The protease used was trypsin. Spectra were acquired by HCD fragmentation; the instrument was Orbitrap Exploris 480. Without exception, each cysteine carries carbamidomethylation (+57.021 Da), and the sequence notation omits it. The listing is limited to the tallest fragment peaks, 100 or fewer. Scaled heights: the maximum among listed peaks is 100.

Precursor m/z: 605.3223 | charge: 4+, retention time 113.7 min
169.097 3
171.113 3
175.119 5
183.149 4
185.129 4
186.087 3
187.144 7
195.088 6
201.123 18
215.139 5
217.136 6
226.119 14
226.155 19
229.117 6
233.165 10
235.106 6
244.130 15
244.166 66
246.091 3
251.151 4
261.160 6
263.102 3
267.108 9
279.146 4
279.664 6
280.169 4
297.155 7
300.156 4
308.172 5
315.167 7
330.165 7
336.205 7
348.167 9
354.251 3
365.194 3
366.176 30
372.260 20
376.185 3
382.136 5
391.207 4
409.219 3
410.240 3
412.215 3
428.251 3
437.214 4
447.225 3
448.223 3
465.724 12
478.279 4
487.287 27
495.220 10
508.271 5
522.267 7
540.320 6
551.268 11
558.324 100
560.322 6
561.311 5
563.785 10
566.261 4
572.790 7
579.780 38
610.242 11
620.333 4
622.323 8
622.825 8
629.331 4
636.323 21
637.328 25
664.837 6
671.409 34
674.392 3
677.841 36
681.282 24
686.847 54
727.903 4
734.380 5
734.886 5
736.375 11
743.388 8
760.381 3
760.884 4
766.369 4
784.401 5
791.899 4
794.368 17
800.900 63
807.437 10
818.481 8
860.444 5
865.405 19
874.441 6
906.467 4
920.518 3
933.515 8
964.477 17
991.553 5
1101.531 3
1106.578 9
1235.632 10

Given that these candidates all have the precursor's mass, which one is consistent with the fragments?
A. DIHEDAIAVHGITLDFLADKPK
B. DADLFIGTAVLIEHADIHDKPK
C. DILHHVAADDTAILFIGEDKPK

A, i.e. DIHEDAIAVHGITLDFLADKPK. The number of matched b and y ions is 25 for A, 3 for B and 7 for C.

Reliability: 99%
Explained peaks: 244.166 y2 | 372.260 y3 | 487.287 y4 | 558.324 y5 | 279.664 y5^2+ | 671.409 y6 | 336.205 y6^2+ | 818.481 y7 | 727.903 y13^2+ | 229.117 b2 | 366.176 b3 | 495.220 b4 | 610.242 b5 | 681.282 b6 | 794.368 b7 | 865.405 b8 | 964.477 b9 | 1101.531 b10 | 551.268 b10^2+ | 579.780 b11^2+ | 636.323 b12^2+ | 686.847 b13^2+ | 743.388 b14^2+ | 800.900 b15^2+ | 874.441 b16^2+ | 226.155 y2-H2O | 354.251 y3-H2O | 348.167 b3-H2O | 677.841 b13-H2O^2+ | 734.380 b14-H2O^2+ | 791.899 b15-H2O^2+ | 201.123 a2 | 766.369 a7 | 171.113 internal AV | 185.129 internal AI | 187.144 internal IT-CO | 195.088 internal HG | 215.139 internal IT | 233.165 internal FL-CO | 235.106 internal DF-CO | 244.130 internal DK | 251.151 internal IH | 261.160 internal FL | 263.102 internal DF | 267.108 internal HE | 300.156 internal DAI | 308.172 internal AVH | 315.167 internal ADK | 330.165 internal TLD | 365.194 internal AVHG | 376.185 internal LDF | 382.136 internal HED | 409.219 internal HGIT | 428.251 internal LADK | 447.225 internal DFLA | 734.886 b14-H2O^2+ M+1